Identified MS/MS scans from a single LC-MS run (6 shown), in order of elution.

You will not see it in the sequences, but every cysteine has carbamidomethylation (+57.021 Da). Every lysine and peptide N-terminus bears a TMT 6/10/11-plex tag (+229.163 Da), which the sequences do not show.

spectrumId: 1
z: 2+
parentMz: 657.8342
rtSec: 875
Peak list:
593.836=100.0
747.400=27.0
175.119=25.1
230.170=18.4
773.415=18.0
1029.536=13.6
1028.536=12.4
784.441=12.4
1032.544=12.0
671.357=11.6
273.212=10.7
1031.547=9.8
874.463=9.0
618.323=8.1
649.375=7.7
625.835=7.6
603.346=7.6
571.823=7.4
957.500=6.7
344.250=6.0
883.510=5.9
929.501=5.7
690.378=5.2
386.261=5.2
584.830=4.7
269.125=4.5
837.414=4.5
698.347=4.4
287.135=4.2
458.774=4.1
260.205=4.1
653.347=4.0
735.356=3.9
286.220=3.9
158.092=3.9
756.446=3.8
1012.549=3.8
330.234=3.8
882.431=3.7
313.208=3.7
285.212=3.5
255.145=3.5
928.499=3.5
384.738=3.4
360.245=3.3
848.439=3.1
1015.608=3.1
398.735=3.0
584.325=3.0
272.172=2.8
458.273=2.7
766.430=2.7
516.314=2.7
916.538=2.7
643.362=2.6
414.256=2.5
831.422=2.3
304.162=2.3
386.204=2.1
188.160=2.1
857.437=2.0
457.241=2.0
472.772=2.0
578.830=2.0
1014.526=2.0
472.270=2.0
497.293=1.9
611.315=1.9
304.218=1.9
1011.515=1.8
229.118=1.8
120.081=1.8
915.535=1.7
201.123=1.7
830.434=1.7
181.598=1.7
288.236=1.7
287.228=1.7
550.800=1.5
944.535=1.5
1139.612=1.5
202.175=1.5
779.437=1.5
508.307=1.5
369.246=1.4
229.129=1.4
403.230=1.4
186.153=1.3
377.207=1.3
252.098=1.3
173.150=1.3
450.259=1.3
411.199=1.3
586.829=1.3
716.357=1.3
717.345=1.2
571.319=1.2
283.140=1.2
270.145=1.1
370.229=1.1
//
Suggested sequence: M(ox)TM(ox)SSLVER (0.90)
Mods: oxidation on M1 and oxidation on M3
Elemental formula: C50[13C]4H96N13[15N]O19S2
Calculated monoisotopic mass: 1313.6522 Da
Matched intensity: 23%
Measured neutral mass: 1313.654 Da
Stretches of unproven order: none
Interpreted peaks: 175.119 [y1] | 230.170 [whole tag] | 773.415 [y7-CH4SO] | 874.463 [y8-CH4SO] | 625.835 [prec-CH4SO++] | 603.346 [y5] | 690.378 [y6] | 837.414 [y7] | 287.135 [y2-NH3] | 735.356 [b5-CH4SO] | 158.092 [y1-NH3] | 848.439 [b6-CH4SO] | 516.314 [y4] | 414.256 [b2-CH4SO] | 304.162 [y2] | 386.204 [y3-NH3] | 1011.515 [b7] | 403.230 [y3] | 377.207 [b1] | 450.259 [a2]

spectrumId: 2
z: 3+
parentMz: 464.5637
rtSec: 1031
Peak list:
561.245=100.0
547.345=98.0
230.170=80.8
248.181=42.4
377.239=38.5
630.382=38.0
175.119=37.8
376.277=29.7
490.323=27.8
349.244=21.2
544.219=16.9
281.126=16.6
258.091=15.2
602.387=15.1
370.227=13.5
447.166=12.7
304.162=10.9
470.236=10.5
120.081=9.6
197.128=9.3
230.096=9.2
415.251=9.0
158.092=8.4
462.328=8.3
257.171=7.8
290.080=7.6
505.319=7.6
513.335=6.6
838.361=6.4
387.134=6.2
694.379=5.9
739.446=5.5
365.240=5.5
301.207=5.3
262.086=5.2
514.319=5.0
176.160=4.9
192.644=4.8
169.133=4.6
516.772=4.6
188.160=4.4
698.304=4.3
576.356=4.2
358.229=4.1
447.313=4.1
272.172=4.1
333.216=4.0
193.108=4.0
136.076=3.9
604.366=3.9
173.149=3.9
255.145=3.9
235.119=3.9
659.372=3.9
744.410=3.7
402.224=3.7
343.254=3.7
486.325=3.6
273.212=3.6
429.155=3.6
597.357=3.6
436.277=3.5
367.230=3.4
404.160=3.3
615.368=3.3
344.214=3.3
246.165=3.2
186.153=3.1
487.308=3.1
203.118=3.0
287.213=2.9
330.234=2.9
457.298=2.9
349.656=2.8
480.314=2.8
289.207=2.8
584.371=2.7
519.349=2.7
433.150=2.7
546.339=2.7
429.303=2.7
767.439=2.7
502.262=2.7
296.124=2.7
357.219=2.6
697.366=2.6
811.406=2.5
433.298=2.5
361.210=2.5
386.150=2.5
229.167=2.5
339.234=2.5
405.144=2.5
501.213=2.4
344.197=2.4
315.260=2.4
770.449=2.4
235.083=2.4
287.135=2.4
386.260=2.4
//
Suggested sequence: FLGM(ox)HPCER (0.99)
Mods: oxidation on M4
Elemental formula: C57[13C]4H95N16[15N]O16S2
Calculated monoisotopic mass: 1390.6689 Da
Matched intensity: 62%
Measured neutral mass: 1390.669 Da
Stretches of unproven order: P6-C7
Interpreted peaks: 561.245 [y4] | 547.345 [b3] | 230.170 [whole tag] | 377.239 [b1] | 630.382 [b4-CH4SO] | 175.119 [y1] | 490.323 [b2] | 349.244 [a1] | 544.219 [y4-NH3] | 281.126 [y4++] | 258.091 [PC internal] | 447.166 [y3-NH3] | 304.162 [y2] | 120.081 [F immonium] | 230.096 [PC-CO internal] | 158.092 [y1-NH3] | 462.328 [a2] | 290.080 [CE internal] | 838.361 [y7-CH4SO] | 387.134 [PCE internal] | 694.379 [b4] | 262.086 [CE-CO internal] | 698.304 [y5] | 235.119 [HP internal] | 349.656 [y5++] | 519.349 [a3] | 767.439 [b5-CH4SO] | 287.135 [y2-NH3]

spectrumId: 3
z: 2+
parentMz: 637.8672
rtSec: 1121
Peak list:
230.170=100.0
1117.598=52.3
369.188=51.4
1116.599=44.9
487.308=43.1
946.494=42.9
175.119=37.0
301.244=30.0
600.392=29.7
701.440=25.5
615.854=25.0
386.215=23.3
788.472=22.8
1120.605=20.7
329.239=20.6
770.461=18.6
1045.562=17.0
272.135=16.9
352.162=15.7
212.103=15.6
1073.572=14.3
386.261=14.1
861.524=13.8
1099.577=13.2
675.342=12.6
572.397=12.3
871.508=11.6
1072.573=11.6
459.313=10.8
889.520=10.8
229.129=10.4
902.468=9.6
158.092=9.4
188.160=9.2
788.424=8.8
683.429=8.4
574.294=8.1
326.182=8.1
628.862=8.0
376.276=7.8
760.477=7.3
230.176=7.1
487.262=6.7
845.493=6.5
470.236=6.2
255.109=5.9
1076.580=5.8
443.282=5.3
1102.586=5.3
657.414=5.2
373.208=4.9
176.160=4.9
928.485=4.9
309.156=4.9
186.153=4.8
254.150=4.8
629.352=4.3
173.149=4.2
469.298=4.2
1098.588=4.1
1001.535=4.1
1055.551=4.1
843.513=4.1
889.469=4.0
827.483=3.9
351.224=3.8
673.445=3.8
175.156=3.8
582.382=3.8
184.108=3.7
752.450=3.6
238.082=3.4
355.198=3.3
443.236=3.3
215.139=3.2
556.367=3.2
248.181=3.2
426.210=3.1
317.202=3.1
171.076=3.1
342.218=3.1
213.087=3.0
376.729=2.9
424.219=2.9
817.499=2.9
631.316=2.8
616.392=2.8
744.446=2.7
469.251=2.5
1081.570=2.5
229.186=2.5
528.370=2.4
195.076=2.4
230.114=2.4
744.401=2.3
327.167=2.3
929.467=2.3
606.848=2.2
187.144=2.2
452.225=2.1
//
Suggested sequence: VGTITSTPNR (0.99)
Mods: only the fixed ones
Elemental formula: C51[13C]4H96N15[15N]O18
Calculated monoisotopic mass: 1273.7193 Da
Matched intensity: 61%
Measured neutral mass: 1273.720 Da
Stretches of unproven order: P8-N9
Interpreted peaks: 230.170 [whole tag] | 369.188 [y3-NH3] | 487.308 [b3] | 946.494 [y9] | 175.119 [y1] | 301.244 [a1] | 600.392 [b4] | 701.440 [b5] | 386.215 [y3] | 788.472 [b6] | 329.239 [b1] | 770.461 [b6-H2O] | 272.135 [y2-NH3] | 212.103 [PN internal] | 386.261 [b2] | 861.524 [a7] | 675.342 [y6] | 572.397 [a4] | 871.508 [b7-H2O] | 459.313 [a3] | 889.520 [b7] | 158.092 [y1-NH3] | 788.424 [y7] | 683.429 [b5-H2O] | 574.294 [y5] | 628.862 [prec-H2O++] | 760.477 [a6] | 487.262 [y4] | 470.236 [y4-NH3] | 373.208 [GTIT internal] | 928.485 [y9-H2O] | 629.352 [prec-NH3++] | 469.298 [b3-H2O] | 889.469 [y8] | 673.445 [a5] | 582.382 [b4-H2O] | 184.108 [PN-CO internal] | 215.139 [TI internal] | 469.251 [y4-H2O] | 929.467 [y9-NH3] | 187.144 [TI-CO internal]

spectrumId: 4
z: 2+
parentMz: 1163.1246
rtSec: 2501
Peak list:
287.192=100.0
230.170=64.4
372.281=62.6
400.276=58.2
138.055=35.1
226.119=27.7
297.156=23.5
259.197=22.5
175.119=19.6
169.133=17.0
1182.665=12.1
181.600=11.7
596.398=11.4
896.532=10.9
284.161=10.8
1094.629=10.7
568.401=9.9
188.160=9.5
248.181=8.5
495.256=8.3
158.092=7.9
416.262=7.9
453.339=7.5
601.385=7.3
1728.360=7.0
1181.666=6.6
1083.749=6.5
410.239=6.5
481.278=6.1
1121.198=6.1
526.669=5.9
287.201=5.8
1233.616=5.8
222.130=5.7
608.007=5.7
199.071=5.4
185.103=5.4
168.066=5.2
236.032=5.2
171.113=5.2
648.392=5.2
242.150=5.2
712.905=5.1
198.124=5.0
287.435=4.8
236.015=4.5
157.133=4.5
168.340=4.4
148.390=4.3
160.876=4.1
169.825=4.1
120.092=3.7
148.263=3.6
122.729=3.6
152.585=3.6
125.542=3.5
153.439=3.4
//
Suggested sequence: GLPVSCTAESPTPQALAAGIR (0.90)
Mods: only the fixed ones
Elemental formula: C97[13C]4H170N27[15N]O32S
Calculated monoisotopic mass: 2324.2361 Da
Matched intensity: 67%
Measured neutral mass: 2324.235 Da
Stretches of unproven order: P3-V4, S5-E9, P11-T12, P13-A17, A18-I20
Interpreted peaks: 287.192 [b1] | 230.170 [whole tag] | 372.281 [a2] | 400.276 [b2] | 226.119 [PQ internal] | 297.156 [PQA internal] | 259.197 [a1] | 175.119 [y1] | 596.398 [b4] | 896.532 [y9] | 284.161 [PVS internal] | 1094.629 [y11] | 568.401 [a4] | 495.256 [PTPQA internal] | 158.092 [y1-NH3] | 416.262 [y4] | 1181.666 [y12] | 410.239 [PQAL internal] | 481.278 [PQALA internal] | 171.113 [GI internal] | 242.150 [AGI internal] | 198.124 [PQ-CO internal]

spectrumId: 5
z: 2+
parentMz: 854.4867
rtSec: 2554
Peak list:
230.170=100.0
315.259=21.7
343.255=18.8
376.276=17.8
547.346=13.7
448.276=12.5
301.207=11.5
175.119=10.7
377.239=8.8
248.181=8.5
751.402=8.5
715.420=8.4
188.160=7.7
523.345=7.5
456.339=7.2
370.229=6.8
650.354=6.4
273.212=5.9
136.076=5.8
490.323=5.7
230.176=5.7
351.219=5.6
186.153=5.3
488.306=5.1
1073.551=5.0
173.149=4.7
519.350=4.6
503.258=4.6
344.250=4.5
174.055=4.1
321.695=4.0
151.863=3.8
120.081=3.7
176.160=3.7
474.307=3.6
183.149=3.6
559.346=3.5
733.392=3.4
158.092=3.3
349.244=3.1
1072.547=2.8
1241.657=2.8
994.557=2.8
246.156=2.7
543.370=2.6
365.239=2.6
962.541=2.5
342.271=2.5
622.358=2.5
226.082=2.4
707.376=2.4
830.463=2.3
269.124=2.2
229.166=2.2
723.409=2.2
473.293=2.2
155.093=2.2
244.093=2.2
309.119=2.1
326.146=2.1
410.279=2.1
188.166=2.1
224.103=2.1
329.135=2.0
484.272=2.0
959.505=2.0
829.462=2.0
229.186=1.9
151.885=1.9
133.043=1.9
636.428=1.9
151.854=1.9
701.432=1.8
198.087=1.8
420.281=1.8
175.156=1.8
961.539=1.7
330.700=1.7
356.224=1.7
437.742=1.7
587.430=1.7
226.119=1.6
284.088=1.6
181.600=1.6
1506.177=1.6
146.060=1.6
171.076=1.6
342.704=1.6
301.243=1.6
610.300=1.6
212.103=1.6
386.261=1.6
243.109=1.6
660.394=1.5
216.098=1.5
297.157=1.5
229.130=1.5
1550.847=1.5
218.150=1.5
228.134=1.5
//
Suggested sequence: IISGDNENLFK (0.99)
Mods: only the fixed ones
Elemental formula: C71[13C]8H128N16[15N]2O23
Calculated monoisotopic mass: 1706.9609 Da
Matched intensity: 39%
Measured neutral mass: 1706.959 Da
Stretches of unproven order: G4-D5, E7-N8
Interpreted peaks: 230.170 [whole tag] | 315.259 [a1] | 343.255 [b1] | 376.276 [y1] | 715.420 [b5] | 523.345 [y2] | 456.339 [b2] | 120.081 [F immonium] | 1072.547 [b8] | 543.370 [b3] | 829.462 [b6] | 636.428 [y3]

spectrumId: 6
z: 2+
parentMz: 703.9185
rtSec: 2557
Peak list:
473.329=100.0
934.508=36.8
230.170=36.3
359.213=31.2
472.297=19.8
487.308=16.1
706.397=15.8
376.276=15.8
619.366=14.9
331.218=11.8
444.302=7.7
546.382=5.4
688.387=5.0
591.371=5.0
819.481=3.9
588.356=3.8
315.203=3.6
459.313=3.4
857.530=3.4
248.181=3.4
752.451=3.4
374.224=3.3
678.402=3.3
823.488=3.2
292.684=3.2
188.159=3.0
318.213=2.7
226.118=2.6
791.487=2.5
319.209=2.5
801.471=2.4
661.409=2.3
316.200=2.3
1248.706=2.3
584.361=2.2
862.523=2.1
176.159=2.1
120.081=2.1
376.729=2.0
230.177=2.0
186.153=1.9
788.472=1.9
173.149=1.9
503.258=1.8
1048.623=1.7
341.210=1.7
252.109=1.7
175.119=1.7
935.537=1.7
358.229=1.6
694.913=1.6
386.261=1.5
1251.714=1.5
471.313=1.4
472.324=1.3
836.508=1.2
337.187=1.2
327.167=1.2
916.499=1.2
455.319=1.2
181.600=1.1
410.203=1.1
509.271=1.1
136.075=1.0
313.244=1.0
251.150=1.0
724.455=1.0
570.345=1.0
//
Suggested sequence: ELFSIDPK (0.99)
Mods: only the fixed ones
Elemental formula: C60[13C]8H109N11[15N]2O18
Calculated monoisotopic mass: 1405.8223 Da
Matched intensity: 76%
Measured neutral mass: 1405.822 Da
Stretches of unproven order: none
Interpreted peaks: 473.329 [y2] | 934.508 [b6] | 230.170 [whole tag] | 359.213 [b1] | 472.297 [b2] | 706.397 [b4] | 376.276 [y1] | 619.366 [b3] | 331.218 [a1] | 444.302 [a2] | 688.387 [b4-H2O] | 591.371 [a3] | 819.481 [b5] | 588.356 [y3] | 678.402 [a4] | 791.487 [a5] | 801.471 [b5-H2O] | 120.081 [F immonium] | 788.472 [y5] | 1048.623 [y7] | 935.537 [y6] | 694.913 [prec-H2O++] | 916.499 [b6-H2O] | 455.319 [y2-H2O] | 570.345 [y3-H2O]

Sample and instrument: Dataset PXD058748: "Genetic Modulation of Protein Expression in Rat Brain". Sample organism: Rattus norvegicus. Recorded for this sample: material: whole brain. Digestion enzyme: trypsin. The measurements used Orbitrap Fusion as the mass spectrometer and HCD for fragmentation.